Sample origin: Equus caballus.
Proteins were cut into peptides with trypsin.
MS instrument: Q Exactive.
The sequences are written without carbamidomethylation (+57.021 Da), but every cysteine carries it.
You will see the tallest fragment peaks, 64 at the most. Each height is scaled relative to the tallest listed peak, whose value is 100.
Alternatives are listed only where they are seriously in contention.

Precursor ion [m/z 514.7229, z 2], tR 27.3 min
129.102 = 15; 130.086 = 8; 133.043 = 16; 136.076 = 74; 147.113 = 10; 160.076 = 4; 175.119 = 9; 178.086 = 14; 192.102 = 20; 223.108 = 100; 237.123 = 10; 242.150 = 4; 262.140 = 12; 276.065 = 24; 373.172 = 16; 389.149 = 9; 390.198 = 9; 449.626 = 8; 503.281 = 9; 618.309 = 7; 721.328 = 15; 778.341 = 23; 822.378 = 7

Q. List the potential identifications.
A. SYCDIQDK
Est. probability: 0.99

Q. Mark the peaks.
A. {"y1-H2O": 129.102, "y1-NH3": 130.086, "imm. C(cam)": 133.043, "imm. Y": 136.076, "y1": 147.113, "a2": 223.108, "int IQ": 242.150, "y2": 262.140, "int CD": 276.065, "y3-NH3": 373.172, "int CDI": 389.149, "y3": 390.198, "y4": 503.281, "y5": 618.309, "y6": 778.341}

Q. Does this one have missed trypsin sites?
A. No, none.

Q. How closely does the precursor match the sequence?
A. The theoretical m/z is 514.7213, which gives an error of +3.1 ppm.

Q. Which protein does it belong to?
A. Complement component 4 binding protein alpha (C4BPA, A0A3Q2HVB6), residues 269 to 276.